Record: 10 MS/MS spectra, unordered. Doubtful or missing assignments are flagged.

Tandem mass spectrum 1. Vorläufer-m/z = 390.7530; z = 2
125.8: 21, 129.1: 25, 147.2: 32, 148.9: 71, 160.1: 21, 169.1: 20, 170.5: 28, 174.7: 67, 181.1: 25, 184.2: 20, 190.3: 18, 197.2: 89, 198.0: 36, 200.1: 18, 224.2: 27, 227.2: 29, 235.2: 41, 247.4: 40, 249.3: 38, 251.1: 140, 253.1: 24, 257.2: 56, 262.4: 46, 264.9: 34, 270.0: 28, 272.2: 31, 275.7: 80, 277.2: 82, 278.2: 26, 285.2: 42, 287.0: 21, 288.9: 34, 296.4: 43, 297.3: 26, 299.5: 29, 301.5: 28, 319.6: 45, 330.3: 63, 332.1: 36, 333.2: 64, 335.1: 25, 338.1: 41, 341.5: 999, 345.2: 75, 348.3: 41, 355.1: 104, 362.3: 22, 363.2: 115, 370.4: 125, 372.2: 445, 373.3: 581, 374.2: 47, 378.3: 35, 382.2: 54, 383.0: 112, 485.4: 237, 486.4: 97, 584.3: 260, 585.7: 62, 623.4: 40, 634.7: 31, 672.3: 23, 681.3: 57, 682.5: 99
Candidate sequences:
* VVPP[+15.9949]PKK - 0.60
* VPVP[+15.9949]PKK - 0.20
* VVPPP[+15.9949]KK - 0.15
Peaks accounted for, assuming the first:
147.2  y1+
372.2  y3+
485.4  y4+
341.5  y6++
181.1  b2-H2O+
486.4  y4+ iso1

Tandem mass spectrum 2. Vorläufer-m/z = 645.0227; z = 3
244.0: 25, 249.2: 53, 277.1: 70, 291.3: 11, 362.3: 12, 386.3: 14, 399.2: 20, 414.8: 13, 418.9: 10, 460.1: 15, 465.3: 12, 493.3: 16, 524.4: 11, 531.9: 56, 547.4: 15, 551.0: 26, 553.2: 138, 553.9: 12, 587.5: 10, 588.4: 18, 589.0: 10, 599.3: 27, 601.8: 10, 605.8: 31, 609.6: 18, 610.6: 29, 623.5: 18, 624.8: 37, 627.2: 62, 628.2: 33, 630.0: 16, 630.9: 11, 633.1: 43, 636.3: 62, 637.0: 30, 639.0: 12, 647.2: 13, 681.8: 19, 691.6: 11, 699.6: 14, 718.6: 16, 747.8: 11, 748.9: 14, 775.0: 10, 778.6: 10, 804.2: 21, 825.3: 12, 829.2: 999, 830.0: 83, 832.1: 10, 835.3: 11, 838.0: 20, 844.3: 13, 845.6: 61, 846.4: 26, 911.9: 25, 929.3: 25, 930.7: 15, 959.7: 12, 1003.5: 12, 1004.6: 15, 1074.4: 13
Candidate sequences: unknown

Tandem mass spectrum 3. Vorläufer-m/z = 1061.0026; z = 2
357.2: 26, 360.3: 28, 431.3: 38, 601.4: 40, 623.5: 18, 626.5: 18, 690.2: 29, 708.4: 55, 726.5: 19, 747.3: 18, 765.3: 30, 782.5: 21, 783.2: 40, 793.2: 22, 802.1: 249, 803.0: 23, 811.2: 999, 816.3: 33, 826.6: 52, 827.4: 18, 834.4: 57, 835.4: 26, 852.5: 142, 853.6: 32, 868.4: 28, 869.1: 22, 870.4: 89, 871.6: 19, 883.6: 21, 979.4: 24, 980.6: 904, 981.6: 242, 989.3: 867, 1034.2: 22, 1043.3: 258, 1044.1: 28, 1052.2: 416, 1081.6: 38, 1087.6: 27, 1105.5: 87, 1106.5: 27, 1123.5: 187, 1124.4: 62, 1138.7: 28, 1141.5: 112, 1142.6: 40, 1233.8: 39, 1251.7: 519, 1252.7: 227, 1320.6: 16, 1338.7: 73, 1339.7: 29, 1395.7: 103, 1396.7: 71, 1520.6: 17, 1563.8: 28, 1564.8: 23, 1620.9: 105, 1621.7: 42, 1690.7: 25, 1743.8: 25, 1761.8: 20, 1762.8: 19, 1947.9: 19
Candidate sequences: none found

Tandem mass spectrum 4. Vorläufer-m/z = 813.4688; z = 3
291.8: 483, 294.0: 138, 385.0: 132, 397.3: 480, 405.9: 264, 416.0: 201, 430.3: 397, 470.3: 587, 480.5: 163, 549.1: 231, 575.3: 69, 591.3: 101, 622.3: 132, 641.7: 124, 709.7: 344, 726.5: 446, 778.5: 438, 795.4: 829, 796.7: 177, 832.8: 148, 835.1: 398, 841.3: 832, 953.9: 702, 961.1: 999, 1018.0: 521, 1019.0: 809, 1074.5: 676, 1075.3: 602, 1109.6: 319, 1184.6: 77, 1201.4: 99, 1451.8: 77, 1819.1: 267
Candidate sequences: not identified

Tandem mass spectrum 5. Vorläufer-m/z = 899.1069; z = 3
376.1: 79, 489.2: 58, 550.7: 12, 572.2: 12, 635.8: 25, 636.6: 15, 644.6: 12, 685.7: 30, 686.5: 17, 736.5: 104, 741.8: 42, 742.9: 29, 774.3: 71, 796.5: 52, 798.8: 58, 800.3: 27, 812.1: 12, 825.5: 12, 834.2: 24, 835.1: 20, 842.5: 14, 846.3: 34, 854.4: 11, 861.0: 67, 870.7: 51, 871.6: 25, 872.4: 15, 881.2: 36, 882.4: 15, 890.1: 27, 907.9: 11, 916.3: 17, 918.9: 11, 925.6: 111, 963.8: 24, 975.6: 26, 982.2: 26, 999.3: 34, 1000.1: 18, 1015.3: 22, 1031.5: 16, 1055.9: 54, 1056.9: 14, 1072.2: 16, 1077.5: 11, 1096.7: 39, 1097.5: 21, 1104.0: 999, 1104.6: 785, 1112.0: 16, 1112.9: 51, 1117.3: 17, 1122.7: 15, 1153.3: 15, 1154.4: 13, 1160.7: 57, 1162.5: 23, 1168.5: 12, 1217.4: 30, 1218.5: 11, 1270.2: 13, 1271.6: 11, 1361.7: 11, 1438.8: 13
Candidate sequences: not identified

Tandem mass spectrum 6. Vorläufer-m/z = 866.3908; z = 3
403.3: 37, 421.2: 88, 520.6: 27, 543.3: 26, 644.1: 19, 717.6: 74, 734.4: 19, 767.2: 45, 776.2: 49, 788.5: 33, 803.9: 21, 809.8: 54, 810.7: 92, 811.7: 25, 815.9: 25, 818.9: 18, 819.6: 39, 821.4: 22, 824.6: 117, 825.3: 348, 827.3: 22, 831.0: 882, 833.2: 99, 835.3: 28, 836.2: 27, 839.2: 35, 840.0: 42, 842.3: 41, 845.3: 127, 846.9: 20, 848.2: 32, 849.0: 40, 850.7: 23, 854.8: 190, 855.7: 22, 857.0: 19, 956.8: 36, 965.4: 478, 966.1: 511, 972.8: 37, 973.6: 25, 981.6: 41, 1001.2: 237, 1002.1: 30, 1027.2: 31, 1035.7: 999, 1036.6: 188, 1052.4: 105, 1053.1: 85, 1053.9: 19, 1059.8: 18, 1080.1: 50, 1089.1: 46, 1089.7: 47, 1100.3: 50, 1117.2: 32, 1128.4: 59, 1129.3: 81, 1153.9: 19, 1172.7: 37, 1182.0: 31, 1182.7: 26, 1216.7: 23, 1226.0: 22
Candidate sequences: unassigned

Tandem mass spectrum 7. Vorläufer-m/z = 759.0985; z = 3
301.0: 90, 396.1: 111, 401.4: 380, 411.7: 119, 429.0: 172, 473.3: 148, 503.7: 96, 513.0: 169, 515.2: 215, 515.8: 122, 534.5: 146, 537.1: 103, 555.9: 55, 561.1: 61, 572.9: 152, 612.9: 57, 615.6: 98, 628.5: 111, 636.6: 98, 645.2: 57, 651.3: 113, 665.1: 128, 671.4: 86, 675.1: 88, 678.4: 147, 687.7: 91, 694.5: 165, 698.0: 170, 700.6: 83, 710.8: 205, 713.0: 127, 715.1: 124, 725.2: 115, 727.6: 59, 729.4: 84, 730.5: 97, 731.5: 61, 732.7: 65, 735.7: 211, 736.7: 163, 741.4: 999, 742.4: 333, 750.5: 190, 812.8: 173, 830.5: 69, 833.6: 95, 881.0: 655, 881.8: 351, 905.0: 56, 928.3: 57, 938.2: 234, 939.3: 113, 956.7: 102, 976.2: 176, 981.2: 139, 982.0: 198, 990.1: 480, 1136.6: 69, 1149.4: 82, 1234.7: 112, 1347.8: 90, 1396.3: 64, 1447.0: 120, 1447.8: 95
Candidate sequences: no reliable match

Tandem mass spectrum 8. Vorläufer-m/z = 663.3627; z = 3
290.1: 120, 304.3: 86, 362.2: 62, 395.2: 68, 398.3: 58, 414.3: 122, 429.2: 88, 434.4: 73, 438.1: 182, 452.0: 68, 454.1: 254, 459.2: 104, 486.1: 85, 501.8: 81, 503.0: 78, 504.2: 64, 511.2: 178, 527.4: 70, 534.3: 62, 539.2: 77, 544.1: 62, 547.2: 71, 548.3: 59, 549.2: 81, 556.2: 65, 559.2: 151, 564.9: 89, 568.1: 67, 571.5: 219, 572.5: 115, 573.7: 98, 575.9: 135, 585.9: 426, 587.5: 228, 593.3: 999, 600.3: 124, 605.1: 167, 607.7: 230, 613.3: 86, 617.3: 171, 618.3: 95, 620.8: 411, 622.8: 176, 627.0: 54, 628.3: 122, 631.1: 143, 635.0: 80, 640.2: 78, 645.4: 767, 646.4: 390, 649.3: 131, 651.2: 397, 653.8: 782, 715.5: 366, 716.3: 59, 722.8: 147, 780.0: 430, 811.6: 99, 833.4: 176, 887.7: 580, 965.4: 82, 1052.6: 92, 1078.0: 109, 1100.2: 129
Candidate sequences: unidentified

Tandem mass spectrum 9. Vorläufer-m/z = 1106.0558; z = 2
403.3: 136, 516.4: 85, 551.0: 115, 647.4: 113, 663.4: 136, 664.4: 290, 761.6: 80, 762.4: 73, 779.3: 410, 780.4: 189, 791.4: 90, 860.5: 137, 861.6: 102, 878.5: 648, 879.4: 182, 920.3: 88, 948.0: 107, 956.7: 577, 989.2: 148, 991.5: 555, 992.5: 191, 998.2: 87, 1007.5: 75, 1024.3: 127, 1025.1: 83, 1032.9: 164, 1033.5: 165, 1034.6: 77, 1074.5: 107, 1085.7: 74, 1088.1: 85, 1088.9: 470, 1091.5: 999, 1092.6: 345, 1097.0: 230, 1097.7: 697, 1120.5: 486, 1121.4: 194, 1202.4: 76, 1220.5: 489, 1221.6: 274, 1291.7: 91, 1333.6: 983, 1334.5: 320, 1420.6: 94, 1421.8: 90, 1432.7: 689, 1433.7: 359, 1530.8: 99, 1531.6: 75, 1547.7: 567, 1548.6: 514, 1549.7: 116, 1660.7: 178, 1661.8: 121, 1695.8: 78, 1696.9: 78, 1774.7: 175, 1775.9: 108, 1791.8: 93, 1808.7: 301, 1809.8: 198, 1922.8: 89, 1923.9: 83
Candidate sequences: unassigned

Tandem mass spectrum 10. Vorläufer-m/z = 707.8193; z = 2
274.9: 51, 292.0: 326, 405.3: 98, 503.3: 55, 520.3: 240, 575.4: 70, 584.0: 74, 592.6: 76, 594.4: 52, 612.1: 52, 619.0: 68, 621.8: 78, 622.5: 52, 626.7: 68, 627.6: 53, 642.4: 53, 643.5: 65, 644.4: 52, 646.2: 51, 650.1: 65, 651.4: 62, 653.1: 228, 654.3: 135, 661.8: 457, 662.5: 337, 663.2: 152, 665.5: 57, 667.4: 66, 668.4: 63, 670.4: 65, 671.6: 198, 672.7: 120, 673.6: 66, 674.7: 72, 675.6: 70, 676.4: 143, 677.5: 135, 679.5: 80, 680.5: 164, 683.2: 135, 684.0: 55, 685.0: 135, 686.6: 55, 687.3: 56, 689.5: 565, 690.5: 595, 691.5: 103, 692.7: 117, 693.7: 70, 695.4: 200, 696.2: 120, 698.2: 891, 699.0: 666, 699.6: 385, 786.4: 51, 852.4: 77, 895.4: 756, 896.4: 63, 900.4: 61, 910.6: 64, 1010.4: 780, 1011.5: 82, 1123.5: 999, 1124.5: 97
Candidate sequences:
* YQIDPDAC[+57.0215]FSAK - 0.85
Peaks accounted for:
683.2  y6+
895.4  y8+
1010.4  y9+
1123.5  y10+
292.0  b2+
405.3  b3+
520.3  b4+
503.3  b4-NH3+
786.4  b7-NH3+
699.0  prec-H2O++
699.6  prec-NH3++
896.4  y8+ iso1
1011.5  y9+ iso1
1124.5  y10+ iso1

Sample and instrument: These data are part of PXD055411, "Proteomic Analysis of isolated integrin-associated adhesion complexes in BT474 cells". Species of origin: Homo sapiens. Instrument = LTQ FT. MS2 resolution: low (0.5 m/z tolerance).